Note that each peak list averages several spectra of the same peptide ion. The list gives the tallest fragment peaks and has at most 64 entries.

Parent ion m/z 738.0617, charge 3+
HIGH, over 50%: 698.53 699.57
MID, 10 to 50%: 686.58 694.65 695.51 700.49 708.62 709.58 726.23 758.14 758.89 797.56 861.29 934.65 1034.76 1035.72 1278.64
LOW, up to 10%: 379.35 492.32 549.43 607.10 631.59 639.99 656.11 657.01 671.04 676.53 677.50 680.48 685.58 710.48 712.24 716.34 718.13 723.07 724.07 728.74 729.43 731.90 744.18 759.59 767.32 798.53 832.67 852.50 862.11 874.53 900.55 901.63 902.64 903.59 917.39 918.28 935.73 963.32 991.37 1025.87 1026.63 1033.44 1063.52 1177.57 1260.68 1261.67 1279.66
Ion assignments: 698.53 (y(6)) | 797.56 (y(7)) | 934.65 (y(8)) | 832.67 (y(14)^2) | 861.29 (y(15)^2) | 991.37 (y(17)^2) | 379.35 (b(2)) | 492.32 (b(3)) | 549.43 (b(4)) | 900.55 (b(7)) | 1063.52 (b(8)) | 1177.57 (b(9)) | 1278.64 (b(10)) | 639.99 (b(10)^2) | 708.62 (b(11)^2) | 758.14 (b(12)^2) | 1260.68 (b(10)-H2O) | 1261.67 (b(10)-NH3) | 680.48 (b(5) or y(6)-H2O) | 798.53 (y(7) M+1) | 935.73 (y(8) M+1) | 1279.66 (b(10) M+1)
Candidates:
1. (itraq4)-SFIGMGYYNTHVPTVILR: 0.99
PTMs: an iTRAQ 4-plex tag on the N-terminus; Molecular formula: C100[13C]3H158N25[15N]O26S; Matched intensity: 47%; Backbone bonds with an ion: 10 of 17; Protein's organism: Arabidopsis thaliana; Order not shown by the fragments: M5-Y7, P13-R18

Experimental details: The sample was obtained from Arabidopsis thaliana. Fragmentation | CID. Fragment tolerance: 0.5 m/z.